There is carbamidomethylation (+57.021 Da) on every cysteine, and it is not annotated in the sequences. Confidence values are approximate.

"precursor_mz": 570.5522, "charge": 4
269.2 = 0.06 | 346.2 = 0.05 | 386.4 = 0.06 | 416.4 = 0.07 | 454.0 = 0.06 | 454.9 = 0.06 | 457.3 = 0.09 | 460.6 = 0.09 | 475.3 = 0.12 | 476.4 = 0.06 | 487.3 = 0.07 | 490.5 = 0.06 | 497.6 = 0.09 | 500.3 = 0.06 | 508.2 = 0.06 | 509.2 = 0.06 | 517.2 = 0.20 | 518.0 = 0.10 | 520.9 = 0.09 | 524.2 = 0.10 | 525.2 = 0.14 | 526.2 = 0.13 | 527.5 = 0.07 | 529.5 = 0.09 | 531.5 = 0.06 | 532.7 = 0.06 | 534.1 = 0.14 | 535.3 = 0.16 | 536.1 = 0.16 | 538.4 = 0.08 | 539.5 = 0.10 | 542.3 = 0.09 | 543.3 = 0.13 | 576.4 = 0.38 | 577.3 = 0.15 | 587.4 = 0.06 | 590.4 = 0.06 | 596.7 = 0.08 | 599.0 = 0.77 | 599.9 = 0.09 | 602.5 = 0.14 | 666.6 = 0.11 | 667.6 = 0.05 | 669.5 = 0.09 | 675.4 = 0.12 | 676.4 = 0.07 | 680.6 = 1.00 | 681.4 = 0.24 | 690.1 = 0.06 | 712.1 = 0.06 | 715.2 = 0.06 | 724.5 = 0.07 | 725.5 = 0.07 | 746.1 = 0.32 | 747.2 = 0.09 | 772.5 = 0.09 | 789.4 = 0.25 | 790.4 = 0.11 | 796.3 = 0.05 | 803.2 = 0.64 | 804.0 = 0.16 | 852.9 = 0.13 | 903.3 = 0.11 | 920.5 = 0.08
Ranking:
1. AKLTLHGLAQYYMNVTEAQK [99%]
PTMs: none
Formula: C102H163N27O30S
Precursor error: +0.7 ppm
Matched intensity: 53%
Bonds covered: 8 of 19
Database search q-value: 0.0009
Neutral mass: 2278.180 Da
Residues whose order the peaks leave open: A1-L5, H6-Y11, A18-K20
Assigned peaks: 346.2: y3 | 457.3: y4-18 | 475.3: y4 | 527.5: b5 | 542.3: y9(2+) | 576.4: y5 | 577.3: y5 isotope | 599.0: b11(2+) | 675.4: y6 | 676.4: y6 isotope | 680.6: b12(2+) | 746.1: b13(2+) | 772.5: y7-17 | 789.4: y7 | 790.4: y7 isotope | 803.2: b14(2+) | 852.9: b15(2+) | 903.3: b16(2+) or y8-17 | 920.5: y8

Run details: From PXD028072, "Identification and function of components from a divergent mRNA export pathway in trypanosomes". The biological material was derived from Trypanosoma cruzi Dm28c. The study looks for protein interactors of the mRNA export factors TcSub2 and TceIF4AIII in Trypanosoma cruzi, to find new parts of the trypanosome mRNA maturation and export machinery. Each bait purification is paired with a wild-type control purification. Conditions of this sample: strain: Dm28c; treatment: pull-down bait TcSub2. Enzyme: trypsin. Tandem mass spectra were obtained on LTQ Orbitrap XL ETD. MS2 resolution: low (0.5 m/z tolerance).